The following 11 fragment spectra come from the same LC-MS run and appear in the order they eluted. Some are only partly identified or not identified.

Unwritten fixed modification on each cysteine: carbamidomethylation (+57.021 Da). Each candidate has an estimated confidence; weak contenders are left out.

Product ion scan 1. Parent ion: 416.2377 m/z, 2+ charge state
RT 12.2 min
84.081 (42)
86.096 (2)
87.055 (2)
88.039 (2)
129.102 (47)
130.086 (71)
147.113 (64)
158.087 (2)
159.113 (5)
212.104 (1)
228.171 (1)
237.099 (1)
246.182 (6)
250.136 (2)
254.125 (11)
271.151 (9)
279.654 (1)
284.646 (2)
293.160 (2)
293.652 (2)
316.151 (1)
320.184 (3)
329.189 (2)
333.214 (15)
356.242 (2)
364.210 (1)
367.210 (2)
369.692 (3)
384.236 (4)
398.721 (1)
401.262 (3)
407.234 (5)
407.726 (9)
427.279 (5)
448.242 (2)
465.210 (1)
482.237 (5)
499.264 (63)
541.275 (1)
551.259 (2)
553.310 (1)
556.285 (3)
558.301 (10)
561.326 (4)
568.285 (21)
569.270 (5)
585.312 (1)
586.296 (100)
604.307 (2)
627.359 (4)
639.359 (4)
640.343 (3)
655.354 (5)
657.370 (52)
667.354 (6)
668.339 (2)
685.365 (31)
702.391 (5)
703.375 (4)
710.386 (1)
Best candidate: NRIDSVK
P(correct): 0.99
Close rivals: none
Interpreted peaks:
Imm-K-NH3	84.081
Imm-L/I	86.096
a1	87.055
Imm-D	88.039
y1-H2O	129.102
y1-NH3	130.086
y1	147.113
y2-H2O	228.171
y2	246.182
b4++	250.136
b2-NH3	254.125
b2	271.151
b5-H2O++	284.646
b5++	293.652
int(IDS)	316.151
y3	333.214
a3	356.242
b3-NH3	367.210
b3	384.236
precursor-H2O++	407.234
precursor-NH3++	407.726
y4	448.242
b4-NH3	482.237
b4	499.264
a5	558.301
y5	561.326
b5-H2O	568.285
b5-NH3	569.270
b5	586.296
a6	657.370
b6-H2O	667.354
b6-NH3	668.339
b6	685.365

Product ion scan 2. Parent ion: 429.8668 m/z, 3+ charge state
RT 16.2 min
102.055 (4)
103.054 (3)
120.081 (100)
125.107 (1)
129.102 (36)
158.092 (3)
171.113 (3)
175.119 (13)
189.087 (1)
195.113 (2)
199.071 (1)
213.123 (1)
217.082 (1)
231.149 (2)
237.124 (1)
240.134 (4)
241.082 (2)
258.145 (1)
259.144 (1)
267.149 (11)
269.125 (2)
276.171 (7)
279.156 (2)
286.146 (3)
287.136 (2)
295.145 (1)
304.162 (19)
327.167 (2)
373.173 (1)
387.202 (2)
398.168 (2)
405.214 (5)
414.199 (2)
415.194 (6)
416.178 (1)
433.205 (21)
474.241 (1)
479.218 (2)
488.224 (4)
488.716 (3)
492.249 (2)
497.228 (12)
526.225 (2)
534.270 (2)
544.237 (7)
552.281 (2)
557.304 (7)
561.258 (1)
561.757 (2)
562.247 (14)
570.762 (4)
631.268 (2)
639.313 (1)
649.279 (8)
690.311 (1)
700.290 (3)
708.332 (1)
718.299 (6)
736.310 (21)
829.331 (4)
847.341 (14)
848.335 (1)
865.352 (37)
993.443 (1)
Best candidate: FFKESSEEER
P(correct): 0.99
Close rivals: none
Interpreted peaks:
Imm-E	102.055
Imm-F	120.081
y1-NH3	158.092
y1	175.119
int(ES-CO)	189.087
int(ES-H2O)	199.071
int(ES)	217.082
int(KE-H2O)	240.134
int(KE)	258.145
a2	267.149
int(FK)	276.171
y2-NH3	287.136
b2	295.145
y2	304.162
int(FKE-H2O)	387.202
int(FKE)	405.214
y3-H2O	415.194
y3-NH3	416.178
y3	433.205
y8-H2O++	488.224
y8-NH3++	488.716
int(FKES)	492.249
y8++	497.228
b4-H2O	534.270
y4-H2O	544.237
b4	552.281
y9-H2O++	561.757
y4	562.247
y9++	570.762
y5-H2O	631.268
b5	639.313
y5	649.279
b6-H2O	708.332
y6-H2O	718.299
y6	736.310
y7-H2O	847.341
y7-NH3	848.335
y7	865.352
y8	993.443

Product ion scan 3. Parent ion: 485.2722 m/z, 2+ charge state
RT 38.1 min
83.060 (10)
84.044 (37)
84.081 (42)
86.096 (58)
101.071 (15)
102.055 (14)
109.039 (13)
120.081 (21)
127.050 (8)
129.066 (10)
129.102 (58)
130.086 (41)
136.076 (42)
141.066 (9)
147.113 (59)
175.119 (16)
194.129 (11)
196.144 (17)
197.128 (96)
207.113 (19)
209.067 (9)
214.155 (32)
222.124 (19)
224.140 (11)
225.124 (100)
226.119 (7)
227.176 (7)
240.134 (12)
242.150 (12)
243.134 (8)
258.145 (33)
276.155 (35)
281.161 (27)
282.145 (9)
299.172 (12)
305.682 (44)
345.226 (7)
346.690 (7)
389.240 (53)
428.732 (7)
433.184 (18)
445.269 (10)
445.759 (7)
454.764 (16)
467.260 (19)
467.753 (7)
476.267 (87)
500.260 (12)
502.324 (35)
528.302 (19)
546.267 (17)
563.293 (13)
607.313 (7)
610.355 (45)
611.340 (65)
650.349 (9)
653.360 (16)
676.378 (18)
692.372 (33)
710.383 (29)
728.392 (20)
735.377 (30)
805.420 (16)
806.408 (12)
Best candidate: QLPLDDLR
P(correct): 0.30
Close rivals: TTAHAVLEK - 0.15
More than one peptide fits the precursor and some of the fragments.
Interpreted peaks for the leading candidate:
Imm-Q-NH3	84.044
Imm-L/I	86.096
a1	101.071
y1	175.119
a2	214.155
b2-H2O	224.140
b2-NH3	225.124
b2	242.150
precursor-H2O++	476.267
y6-H2O	710.383
y6	728.392

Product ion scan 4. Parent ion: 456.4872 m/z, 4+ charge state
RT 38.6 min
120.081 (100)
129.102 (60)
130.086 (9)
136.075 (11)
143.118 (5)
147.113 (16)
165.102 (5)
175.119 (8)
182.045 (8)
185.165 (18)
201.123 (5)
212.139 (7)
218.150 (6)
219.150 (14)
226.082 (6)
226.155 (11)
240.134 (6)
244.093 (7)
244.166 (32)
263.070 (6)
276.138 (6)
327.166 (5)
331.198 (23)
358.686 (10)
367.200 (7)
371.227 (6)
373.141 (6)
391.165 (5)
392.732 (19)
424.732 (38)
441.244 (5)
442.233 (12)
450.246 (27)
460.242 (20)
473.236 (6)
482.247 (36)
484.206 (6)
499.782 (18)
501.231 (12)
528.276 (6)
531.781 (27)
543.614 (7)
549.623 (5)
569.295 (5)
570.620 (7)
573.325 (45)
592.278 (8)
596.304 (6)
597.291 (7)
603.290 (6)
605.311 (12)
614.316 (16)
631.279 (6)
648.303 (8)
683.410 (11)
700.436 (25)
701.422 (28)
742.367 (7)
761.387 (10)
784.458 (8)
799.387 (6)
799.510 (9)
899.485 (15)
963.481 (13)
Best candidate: IKENEFVDM(+15.99)KIESPK
P(correct): 0.99
Close rivals: none
Interpreted peaks:
Imm-F	120.081
y1-H2O	129.102
y1-NH3	130.086
y1	147.113
int(EN-H2O)	226.082
y2-H2O	226.155
int(EN)	244.093
y2	244.166
int(DM(+15.99))	263.070
int(M(+15.99)K)	276.138
y3	331.198
b3	371.227
int(NEF)	391.165
y7-CH4SO++	392.732
y7++	424.732
y4-H2O	442.233
y8-CH4SO++	450.246
y4	460.242
y8-H2O++	473.236
y8++	482.247
y9-CH4SO++	499.782
int(KENE)	501.231
y9++	531.781
y14+++	570.620
y5	573.325
b5-H2O	596.304
b5-NH3	597.291
y10++	605.311
b5	614.316
y6-H2O	683.410
y6	701.422
b6	761.387
y7-CH4SO	784.458
y8-CH4SO	899.485
y8	963.481

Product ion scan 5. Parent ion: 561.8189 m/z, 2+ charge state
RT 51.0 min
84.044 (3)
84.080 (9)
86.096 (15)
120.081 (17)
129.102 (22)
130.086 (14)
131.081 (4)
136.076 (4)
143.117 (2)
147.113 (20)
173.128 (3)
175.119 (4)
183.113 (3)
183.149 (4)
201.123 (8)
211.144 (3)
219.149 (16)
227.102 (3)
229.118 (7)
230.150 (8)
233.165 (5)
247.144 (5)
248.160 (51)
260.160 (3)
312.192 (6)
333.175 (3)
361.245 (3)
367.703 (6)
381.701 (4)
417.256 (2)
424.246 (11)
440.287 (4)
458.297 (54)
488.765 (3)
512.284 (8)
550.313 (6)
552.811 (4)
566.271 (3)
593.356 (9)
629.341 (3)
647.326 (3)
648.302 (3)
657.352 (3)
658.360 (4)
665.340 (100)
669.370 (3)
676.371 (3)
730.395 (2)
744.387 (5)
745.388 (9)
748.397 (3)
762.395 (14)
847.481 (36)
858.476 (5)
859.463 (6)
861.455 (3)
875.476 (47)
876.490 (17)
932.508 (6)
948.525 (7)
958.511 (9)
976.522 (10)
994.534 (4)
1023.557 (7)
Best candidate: VFFRDPITK
P(correct): 0.99
Close rivals: none
Interpreted peaks:
Imm-K-NH3	84.080
Imm-L/I	86.096
Imm-F	120.081
y1-H2O	129.102
y1-NH3	130.086
y1	147.113
int(PI-CO)	183.149
int(PI)	211.144
a2	219.149
y2-H2O	230.150
b2	247.144
y2	248.160
int(PIT)	312.192
b5++	333.175
y3	361.245
b6++	381.701
y4-H2O	440.287
y4	458.297
b8++	488.765
y8++	512.284
b4	550.313
precursor-H2O++	552.811
int(FFRD)	566.271
b5-H2O	647.326
b5	665.340
b6-H2O	744.387
b6	762.395
a7	847.481
y7-H2O	858.476
y7-NH3	859.463
b7	875.476
y7	876.490
a8	948.525
b8-H2O	958.511
b8	976.522
y8	1023.557

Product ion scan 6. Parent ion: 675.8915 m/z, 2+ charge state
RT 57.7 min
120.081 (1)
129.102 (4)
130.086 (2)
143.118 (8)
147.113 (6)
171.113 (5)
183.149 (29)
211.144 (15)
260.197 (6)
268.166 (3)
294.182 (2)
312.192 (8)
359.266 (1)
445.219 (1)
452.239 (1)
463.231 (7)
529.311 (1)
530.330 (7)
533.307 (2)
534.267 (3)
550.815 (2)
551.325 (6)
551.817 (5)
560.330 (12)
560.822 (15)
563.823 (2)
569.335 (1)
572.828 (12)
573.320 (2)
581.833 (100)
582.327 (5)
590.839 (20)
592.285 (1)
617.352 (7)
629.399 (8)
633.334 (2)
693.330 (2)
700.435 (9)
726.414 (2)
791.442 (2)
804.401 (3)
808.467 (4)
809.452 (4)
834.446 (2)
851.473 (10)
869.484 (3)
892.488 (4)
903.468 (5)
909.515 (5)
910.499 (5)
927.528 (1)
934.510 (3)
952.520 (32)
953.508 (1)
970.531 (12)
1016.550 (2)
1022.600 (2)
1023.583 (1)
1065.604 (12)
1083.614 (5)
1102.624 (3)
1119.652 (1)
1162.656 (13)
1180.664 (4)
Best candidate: not identified

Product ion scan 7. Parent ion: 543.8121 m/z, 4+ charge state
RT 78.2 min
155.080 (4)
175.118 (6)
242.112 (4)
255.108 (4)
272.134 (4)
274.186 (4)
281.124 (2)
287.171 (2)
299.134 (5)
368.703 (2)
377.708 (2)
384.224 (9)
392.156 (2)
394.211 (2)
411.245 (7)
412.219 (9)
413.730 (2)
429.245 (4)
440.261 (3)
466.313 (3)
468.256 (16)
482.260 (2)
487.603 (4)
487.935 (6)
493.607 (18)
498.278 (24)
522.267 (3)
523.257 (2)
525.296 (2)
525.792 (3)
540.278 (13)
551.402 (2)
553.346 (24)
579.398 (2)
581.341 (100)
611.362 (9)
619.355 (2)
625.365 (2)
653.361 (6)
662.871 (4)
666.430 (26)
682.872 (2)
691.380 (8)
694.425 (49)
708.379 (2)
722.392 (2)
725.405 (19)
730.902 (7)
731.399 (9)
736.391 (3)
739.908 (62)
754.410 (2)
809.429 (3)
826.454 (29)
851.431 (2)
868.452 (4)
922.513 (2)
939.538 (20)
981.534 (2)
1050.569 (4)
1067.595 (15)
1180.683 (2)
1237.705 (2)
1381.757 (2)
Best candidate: DRPVLIPGSGLQLTNISHVR
P(correct): 0.99
Close rivals: none
Interpreted peaks:
int(PG)	155.080
y1	175.118
int(PGS)	242.112
b2-NH3	255.108
b2	272.134
y2	274.186
int(PGSG)	299.134
y3	411.245
int(PGSGL)	412.219
y7++	413.730
a4	440.261
int(RPVL)	466.313
b4	468.256
y14+++	493.607
y4	498.278
y9-H2O++	525.296
y9-NH3++	525.792
int(PGSGLQ)	540.278
a5	553.346
b5	581.341
y5	611.362
y11++	619.355
y12++	662.871
a6	666.430
y13-NH3++	682.872
y13++	691.380
b6	694.425
y6-NH3	708.379
y6	725.405
y14-H2O++	730.902
y14-NH3++	731.399
y14++	739.908
y7-NH3	809.429
y7	826.454
y8-NH3	922.513
y8	939.538
y9-NH3	1050.569
y9	1067.595
y10	1180.683
y11	1237.705
y13	1381.757

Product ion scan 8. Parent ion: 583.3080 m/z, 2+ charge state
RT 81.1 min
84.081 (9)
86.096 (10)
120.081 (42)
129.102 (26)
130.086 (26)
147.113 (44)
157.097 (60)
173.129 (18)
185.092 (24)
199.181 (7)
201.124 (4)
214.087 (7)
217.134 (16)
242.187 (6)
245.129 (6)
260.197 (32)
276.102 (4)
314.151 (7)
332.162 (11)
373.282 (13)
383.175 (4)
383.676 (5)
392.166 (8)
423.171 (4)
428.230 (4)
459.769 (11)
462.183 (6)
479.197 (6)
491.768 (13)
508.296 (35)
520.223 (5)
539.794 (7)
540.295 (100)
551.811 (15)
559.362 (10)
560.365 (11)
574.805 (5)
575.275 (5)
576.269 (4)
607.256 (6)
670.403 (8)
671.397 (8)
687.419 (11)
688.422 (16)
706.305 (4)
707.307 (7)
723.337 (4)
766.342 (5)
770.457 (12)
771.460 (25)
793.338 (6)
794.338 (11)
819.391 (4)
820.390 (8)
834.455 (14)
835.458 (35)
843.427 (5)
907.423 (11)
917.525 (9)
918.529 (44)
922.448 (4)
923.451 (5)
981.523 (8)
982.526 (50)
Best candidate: SPFM(+15.99)QWLLK
P(correct): 0.99
Close rivals: none
Interpreted peaks:
Imm-K-NH3	84.081
Imm-L/I	86.096
Imm-F	120.081
y1-H2O	129.102
y1-NH3	130.086
y1	147.113
a2	157.097
b2	185.092
y2-H2O	242.187
y2	260.197
b3-H2O	314.151
b3	332.162
y3	373.282
int(PFM(+15.99))	392.166
int(FM(+15.99)Q)	423.171
int(QWL)	428.230
int(M(+15.99)QW)	462.183
b4	479.197
int(PFM(+15.99)Q)	520.223
y8++	539.794
y4	559.362
b5	607.256
y5	687.419
int(PFM(+15.99)QW)	706.305
y6-CH4SO	770.457
b6	793.338
int(PFM(+15.99)QWL)	819.391
y6	834.455
y7-CH4SO	917.525
y7	981.523

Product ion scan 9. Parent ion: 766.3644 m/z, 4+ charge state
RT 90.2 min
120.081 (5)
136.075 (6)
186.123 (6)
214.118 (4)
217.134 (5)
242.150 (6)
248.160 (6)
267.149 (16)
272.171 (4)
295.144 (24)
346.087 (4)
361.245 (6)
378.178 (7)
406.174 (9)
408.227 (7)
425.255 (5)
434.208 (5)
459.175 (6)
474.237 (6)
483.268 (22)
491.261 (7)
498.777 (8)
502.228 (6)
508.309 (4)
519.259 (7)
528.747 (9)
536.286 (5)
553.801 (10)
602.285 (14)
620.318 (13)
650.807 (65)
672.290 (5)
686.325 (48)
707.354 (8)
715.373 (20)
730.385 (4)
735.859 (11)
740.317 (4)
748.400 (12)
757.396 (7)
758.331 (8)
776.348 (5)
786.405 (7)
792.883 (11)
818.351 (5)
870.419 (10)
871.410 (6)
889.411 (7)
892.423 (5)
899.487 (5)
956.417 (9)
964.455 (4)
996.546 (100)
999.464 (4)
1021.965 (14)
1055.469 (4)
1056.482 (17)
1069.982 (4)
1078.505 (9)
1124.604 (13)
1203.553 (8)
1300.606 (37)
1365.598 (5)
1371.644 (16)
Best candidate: SSSTSAATTLLDDDLNVAPFGEYSHPNPR
P(correct): 0.99
Close rivals: none
Interpreted peaks:
Imm-F	120.081
Imm-Y	136.075
int(NV-CO)	186.123
int(NV)	214.118
y2	272.171
int(DDD)	346.087
y11+++	434.208
int(LDDD)	459.175
y4	483.268
y9++	528.747
y10++	602.285
y5	620.318
y11++	650.807
y12++	686.325
y6	707.354
y13++	735.859
b9-H2O	776.348
y14++	792.883
y7	870.419
y17++	964.455
y8	999.464
y18++	1021.965
y9	1056.482
y19-NH3++	1069.982
y19++	1078.505
y10	1203.553
y11	1300.606
b14	1365.598
y12	1371.644

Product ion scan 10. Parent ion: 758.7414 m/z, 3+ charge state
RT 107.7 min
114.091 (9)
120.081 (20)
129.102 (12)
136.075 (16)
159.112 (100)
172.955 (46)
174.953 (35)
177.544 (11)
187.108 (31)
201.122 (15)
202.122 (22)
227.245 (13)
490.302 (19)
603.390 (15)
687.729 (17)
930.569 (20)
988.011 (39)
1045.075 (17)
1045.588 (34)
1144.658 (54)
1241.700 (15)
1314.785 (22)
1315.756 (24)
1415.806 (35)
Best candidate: SVISEDDITGLVDDIVINTKK
P(correct): 0.90
Close rivals: none
Interpreted peaks:
y1-H2O	129.102
a2	159.112
b2	187.108
int(IS)	201.122
y4	490.302
y5	603.390
y8	930.569
y18++	988.011
y9	1045.588
y10	1144.658
y12	1314.785
y13	1415.806

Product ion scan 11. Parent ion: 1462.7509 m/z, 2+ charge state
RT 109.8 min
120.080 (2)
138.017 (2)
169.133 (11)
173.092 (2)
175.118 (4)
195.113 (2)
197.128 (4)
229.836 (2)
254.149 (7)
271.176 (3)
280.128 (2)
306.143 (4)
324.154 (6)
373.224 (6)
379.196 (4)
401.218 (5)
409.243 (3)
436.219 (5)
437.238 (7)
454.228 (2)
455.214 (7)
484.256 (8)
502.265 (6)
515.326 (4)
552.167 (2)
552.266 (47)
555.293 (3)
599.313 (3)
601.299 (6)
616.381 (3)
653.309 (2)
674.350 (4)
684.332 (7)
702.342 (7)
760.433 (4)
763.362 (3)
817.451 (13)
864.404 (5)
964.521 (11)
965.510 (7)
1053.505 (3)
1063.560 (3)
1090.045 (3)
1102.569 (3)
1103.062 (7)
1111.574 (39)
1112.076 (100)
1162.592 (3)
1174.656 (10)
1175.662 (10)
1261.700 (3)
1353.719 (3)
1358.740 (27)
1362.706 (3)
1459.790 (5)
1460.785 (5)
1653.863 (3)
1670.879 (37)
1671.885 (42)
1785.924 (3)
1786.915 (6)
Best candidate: no peptide assigned

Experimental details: Organism: Lathyrus oleraceus. enzyme=trypsin. Instrument: Orbitrap Eclipse.